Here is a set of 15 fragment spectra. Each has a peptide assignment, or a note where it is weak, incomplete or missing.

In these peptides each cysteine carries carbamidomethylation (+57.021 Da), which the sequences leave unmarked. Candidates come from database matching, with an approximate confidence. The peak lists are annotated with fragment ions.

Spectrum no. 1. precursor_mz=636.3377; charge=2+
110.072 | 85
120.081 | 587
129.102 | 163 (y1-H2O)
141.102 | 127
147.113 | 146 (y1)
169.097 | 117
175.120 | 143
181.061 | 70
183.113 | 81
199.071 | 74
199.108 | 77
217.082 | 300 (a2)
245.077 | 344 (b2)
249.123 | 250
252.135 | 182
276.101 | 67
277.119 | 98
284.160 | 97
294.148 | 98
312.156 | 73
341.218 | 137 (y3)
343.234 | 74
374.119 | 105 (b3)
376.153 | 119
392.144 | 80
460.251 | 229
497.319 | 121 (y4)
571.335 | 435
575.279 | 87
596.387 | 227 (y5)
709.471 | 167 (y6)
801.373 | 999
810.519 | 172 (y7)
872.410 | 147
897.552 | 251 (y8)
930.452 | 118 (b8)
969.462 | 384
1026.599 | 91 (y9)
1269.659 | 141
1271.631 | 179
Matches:
1. DEESTIVRPPK with an M+1 precursor	0.99
Modifications: none
Elemental formula: C54H91N15O20
Share of listed intensity explained: 31%

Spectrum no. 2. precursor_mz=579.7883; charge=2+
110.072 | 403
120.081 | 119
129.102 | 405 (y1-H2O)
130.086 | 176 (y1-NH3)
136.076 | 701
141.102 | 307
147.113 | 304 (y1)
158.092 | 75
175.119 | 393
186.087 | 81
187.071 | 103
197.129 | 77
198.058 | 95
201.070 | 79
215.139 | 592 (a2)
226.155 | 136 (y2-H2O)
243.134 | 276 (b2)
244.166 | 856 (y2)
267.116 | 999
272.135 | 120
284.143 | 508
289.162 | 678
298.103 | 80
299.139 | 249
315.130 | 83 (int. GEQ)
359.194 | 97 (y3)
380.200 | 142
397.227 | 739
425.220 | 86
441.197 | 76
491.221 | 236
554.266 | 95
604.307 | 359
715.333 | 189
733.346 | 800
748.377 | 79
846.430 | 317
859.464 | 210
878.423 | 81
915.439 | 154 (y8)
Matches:
1. LEEGEQIDPK with an M+1 precursor	0.75
2. another sequence or form	0.25

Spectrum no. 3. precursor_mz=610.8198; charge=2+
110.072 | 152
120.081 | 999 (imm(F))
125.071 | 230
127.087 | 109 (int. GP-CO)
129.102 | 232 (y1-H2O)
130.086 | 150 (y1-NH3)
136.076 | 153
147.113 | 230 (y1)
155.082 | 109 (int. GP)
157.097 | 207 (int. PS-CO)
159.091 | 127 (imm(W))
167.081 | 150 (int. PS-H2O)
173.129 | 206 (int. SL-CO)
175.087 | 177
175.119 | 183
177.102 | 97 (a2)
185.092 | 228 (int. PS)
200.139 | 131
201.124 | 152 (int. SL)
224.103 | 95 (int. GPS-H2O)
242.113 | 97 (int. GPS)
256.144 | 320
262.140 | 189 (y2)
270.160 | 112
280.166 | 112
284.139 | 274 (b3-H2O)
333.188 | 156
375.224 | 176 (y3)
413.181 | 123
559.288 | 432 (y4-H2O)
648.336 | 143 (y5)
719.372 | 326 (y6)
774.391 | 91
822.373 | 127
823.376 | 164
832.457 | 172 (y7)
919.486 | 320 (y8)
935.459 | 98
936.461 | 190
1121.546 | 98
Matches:
1. FGPSLAAW[Oxidation]LDK	0.75
2. another sequence or form	0.25

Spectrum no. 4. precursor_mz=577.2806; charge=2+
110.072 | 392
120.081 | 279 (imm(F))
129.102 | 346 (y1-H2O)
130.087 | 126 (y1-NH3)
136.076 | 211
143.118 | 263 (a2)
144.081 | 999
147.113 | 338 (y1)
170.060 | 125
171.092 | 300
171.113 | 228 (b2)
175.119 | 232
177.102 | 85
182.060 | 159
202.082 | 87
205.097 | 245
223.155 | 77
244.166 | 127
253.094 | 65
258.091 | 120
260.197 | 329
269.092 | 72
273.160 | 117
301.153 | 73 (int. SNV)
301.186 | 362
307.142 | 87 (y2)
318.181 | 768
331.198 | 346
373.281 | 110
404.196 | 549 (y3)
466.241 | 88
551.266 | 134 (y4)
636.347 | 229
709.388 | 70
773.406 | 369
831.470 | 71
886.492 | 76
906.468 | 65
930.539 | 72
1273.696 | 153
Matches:
1. VASNVMFPCK with an M+1 precursor	0.99
Modifications: only the fixed ones
Elemental formula: C50H81N13O14S2
Share of listed intensity explained: 27%

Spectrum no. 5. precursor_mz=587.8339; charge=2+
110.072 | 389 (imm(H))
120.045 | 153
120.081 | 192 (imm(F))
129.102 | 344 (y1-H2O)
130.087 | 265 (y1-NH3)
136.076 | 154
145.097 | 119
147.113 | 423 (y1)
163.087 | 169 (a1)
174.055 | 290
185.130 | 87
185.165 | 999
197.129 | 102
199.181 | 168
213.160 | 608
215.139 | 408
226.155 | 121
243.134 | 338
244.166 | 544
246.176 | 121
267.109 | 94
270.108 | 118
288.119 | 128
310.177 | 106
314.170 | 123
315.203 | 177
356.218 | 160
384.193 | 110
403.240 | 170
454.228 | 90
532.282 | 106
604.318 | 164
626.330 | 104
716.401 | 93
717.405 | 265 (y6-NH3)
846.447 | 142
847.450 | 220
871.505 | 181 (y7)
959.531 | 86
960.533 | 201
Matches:
1. W[Trp->Kynurenin]LHELFVVK	0.40
2. another sequence or form	0.60

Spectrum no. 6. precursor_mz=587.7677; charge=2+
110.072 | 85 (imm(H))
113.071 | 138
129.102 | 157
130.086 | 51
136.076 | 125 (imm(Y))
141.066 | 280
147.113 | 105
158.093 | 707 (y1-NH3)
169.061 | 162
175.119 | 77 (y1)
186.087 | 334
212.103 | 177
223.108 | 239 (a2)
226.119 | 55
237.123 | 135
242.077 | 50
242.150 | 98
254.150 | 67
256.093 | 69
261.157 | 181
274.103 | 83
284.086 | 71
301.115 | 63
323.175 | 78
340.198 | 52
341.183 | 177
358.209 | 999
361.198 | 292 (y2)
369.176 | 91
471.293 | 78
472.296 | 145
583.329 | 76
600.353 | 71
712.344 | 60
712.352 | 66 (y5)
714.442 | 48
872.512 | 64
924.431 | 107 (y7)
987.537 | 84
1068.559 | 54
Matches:
1. SYPDHVDWR	0.98
Modifications: none
Elemental formula: C53H71N15O16
Share of listed intensity explained: 28%
Termini: one end was not made by the enzyme

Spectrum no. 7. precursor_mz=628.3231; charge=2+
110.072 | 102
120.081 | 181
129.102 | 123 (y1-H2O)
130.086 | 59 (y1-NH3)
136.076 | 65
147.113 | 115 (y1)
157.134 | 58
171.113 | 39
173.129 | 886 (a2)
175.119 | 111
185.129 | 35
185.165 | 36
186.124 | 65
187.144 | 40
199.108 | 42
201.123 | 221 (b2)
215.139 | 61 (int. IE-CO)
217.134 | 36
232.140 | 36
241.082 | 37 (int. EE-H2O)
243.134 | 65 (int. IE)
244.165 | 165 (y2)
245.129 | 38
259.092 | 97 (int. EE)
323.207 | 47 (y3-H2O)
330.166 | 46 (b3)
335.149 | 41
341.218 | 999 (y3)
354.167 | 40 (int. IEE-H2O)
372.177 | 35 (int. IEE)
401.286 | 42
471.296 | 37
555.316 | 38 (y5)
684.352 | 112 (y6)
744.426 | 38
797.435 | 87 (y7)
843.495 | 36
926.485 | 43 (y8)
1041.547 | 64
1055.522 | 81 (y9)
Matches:
1. SIEEIEVDPPK	0.99
Modifications: none
Elemental formula: C55H90N12O21
Share of listed intensity explained: 75%
Termini: one end was not made by the enzyme

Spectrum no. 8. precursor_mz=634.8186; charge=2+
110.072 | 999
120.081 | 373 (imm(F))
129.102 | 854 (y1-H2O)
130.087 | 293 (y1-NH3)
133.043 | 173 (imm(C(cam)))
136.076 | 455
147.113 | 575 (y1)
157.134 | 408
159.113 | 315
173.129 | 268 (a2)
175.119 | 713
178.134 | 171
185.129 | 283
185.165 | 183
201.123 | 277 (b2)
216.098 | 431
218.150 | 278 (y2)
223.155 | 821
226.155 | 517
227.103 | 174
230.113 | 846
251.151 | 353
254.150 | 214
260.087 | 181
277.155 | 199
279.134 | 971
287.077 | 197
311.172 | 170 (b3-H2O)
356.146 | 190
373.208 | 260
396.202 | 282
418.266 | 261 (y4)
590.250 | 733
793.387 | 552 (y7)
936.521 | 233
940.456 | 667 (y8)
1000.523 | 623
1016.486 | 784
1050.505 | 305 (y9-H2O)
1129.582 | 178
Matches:
1. ISQFCSQSLAK	0.99
Modifications: only the fixed ones
Elemental formula: C54H89N15O18S
Share of listed intensity explained: 30%
Termini: one end was not made by the enzyme

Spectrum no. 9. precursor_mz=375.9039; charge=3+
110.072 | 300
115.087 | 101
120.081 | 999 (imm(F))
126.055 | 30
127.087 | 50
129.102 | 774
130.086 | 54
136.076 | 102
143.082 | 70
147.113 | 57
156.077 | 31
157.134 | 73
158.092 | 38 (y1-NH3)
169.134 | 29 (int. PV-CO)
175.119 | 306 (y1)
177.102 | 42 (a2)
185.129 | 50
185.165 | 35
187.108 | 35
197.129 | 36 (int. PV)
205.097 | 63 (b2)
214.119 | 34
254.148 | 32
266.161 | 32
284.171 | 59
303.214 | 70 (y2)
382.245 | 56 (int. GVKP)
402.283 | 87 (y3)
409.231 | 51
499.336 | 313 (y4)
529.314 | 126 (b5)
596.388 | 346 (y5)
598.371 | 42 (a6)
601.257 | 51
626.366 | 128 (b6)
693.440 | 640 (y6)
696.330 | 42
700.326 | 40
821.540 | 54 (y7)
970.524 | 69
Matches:
1. FGVKPPPVKR with an M+1 precursor	0.99
Modifications: none
Elemental formula: C54H89N15O11
Share of listed intensity explained: 61%

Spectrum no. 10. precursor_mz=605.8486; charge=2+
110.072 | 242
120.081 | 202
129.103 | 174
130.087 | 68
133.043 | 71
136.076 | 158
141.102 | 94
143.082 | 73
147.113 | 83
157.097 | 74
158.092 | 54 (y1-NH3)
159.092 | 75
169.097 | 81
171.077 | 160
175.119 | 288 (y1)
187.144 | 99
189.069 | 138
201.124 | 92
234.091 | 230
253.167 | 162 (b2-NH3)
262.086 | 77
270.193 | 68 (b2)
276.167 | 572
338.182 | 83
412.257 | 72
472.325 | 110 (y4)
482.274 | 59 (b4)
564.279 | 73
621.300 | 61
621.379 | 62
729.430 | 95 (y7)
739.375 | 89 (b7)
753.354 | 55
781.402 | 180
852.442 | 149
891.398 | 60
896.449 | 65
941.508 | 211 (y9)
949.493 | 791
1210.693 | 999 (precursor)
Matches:
1. LRPDAADALLR	0.75
2. another sequence or form	0.25

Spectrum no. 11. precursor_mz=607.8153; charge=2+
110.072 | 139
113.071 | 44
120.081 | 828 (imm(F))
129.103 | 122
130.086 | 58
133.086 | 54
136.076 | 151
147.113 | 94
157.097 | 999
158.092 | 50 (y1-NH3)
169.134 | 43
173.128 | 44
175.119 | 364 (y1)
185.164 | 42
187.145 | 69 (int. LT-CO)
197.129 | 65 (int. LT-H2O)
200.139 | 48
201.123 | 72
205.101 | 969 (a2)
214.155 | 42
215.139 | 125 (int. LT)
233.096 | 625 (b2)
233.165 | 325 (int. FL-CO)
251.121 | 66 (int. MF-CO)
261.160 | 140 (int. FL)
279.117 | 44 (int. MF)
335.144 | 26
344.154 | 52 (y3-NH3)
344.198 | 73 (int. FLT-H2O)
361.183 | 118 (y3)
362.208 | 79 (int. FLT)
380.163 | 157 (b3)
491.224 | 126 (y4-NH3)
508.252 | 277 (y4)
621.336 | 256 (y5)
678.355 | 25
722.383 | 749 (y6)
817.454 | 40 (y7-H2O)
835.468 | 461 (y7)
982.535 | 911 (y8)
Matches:
1. TMFLTLFGER	0.99
Modifications: none
Elemental formula: C56H87N13O15S
Share of listed intensity explained: 78%
Source protein: Myosin regulatory light chain sqh (LOC118274584, A0A2H1W6X1)
Termini: one end was not made by the enzyme

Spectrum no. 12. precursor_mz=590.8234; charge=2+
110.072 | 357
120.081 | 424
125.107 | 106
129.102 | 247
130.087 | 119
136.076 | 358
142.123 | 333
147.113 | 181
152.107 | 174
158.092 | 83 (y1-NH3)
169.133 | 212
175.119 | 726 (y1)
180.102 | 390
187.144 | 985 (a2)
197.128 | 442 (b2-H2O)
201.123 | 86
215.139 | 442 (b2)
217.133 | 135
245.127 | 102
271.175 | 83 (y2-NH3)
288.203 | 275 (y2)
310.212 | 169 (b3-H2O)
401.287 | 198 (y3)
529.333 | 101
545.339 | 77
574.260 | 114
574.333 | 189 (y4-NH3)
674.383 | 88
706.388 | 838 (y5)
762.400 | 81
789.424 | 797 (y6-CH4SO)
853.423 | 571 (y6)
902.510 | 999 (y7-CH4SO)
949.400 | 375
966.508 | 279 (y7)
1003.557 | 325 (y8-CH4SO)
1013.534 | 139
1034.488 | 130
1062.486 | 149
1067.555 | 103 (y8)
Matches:
1. LTLM[Oxidation]DW[Trp->Kynurenin]LIR	0.90
Modifications: oxidation on M4 and oxidation to kynurenine on W6
Elemental formula: C53H89N13O15S
Share of listed intensity explained: 63%

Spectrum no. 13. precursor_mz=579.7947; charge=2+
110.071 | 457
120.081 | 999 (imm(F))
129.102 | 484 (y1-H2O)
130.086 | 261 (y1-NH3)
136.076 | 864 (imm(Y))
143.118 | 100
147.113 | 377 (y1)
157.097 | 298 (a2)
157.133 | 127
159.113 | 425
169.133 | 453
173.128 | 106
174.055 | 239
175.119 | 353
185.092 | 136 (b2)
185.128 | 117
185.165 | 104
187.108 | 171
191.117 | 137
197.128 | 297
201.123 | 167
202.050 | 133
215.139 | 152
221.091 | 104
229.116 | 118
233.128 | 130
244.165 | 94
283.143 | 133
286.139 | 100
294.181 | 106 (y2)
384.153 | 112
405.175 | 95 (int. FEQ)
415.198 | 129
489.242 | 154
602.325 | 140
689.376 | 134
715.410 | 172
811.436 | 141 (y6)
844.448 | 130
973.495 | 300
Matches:
1. SPYFEQIFK	0.70
2. another sequence or form	0.30

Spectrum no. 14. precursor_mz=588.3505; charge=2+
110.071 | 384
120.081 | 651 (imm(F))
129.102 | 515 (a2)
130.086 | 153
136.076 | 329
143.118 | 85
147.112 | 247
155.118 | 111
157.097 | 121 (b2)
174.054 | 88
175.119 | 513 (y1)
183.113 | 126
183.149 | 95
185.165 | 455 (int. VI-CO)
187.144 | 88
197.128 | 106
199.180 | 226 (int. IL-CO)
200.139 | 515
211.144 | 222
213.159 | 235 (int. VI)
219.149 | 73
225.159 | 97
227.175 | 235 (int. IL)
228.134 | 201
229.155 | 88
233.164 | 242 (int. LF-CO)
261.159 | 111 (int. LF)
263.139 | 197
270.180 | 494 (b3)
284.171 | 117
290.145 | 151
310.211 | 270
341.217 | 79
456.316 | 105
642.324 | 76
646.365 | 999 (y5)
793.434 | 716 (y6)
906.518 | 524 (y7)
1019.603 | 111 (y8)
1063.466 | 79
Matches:
1. GVILFPW[Trp->Kynurenin]LAR	0.85
2. another sequence or form	0.15
Modifications: oxidation to kynurenine on W7
Elemental formula: C58H90N14O12
Share of listed intensity explained: 60%

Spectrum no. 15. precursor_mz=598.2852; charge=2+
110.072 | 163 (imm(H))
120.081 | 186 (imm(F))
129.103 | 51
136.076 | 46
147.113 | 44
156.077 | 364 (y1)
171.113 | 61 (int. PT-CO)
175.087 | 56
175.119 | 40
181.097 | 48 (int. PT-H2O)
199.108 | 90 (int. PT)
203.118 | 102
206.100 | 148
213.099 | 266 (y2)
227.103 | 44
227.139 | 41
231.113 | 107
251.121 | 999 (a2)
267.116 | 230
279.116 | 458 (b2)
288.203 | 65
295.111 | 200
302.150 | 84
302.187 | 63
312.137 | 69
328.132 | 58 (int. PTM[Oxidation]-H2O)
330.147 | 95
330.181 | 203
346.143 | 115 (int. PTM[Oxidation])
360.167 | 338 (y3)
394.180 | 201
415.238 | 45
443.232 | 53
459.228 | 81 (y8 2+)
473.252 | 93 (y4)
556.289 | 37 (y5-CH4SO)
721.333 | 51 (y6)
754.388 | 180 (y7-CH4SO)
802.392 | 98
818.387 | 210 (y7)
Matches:
1. MFVPTM[Oxidation]IFGH	0.90
2. M[Oxidation]FVPTMIFGH	0.10
Modifications: oxidation on M6
Elemental formula: C56H82N12O13S2
Share of listed intensity explained: 65%
Source protein: DNA topoisomerase 2 (LOC118272495, A0A2H1VFE3)
Termini: one end was not made by the enzyme

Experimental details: Species in the dataset: Spodoptera frugiperda and Trichoplusia ni. Proteogenomic resource study building genome assemblies and gene predictions for the insect cell lines Sf21 (Spodoptera frugiperda) and High Five (Trichoplusia ni). Deep proteomes of each cell line were acquired to validate predicted genes; there is no experimental treatment. Proteins were proteolysed with trypsin. Where isotope peaks gave a fragment's charge, it was converted to its singly charged m/z.